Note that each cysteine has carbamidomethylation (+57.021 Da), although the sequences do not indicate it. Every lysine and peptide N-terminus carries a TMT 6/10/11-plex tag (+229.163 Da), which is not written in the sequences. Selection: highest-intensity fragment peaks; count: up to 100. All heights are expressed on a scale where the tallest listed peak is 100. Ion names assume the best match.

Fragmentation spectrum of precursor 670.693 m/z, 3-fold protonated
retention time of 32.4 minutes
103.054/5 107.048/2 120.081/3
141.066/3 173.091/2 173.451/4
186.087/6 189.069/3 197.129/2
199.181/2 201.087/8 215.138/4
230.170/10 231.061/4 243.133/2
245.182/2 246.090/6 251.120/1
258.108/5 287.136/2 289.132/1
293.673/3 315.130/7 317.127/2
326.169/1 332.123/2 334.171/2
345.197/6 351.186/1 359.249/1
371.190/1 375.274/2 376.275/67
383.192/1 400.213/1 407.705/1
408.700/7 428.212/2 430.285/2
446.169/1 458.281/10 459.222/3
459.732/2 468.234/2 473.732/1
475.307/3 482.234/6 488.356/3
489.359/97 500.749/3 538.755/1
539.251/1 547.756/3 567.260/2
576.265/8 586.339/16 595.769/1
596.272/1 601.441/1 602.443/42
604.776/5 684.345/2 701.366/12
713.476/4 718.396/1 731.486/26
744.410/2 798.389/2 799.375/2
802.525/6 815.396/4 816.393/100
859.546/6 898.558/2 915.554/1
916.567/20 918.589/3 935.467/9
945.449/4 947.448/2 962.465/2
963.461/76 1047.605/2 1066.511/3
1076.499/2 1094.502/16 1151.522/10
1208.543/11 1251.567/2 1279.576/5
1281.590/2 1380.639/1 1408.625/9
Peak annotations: {"376.275": "y1", "489.359": "y2", "245.182": "y2²⁺", "602.443": "y3", "731.486": "y4", "802.525": "y5", "859.546": "y6", "916.567": "y7", "1047.605": "y8", "345.197": "b1", "458.281": "b2", "586.339": "b3", "701.366": "b4", "816.393": "b5", "963.461": "b6", "1094.502": "b7", "1151.522": "b8", "1208.543": "b9", "1279.576": "b10", "1408.625": "b11", "359.249": "y1-NH3", "713.476": "y4-H2O", "898.558": "y7-H2O", "684.345": "b4-NH3", "798.389": "b5-H2O", "945.449": "b6-H2O", "1076.499": "b7-H2O", "430.285": "a2", "935.467": "a6", "1066.511": "a7", "173.091": "int. AE-CO", "186.087": "int. GGA", "189.069": "int. MG", "201.087": "int. AE", "215.138": "int. EI-CO", "231.061": "int. DD", "243.133": "int. EI", "246.090": "int. MGG", "258.108": "int. GAE", "315.130": "int. GGAE", "317.127": "int. MGGA", "371.190": "int. GAEI", "120.081": "Imm-F", "230.170": "intact tag"}
First choice: DLQDDFMGGAEIIK
Posterior probability: 99%
Close rivals: none
Molecular formula: C83[13C]8H146N18[15N]2O28S
Share of listed intensity explained: 84%

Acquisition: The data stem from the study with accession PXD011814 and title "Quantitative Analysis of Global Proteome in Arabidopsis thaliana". Species sampled: Arabidopsis thaliana. Recorded for this sample: material: seedling. Proteins were subjected to digestion with trypsin. Setup: Q Exactive, HCD.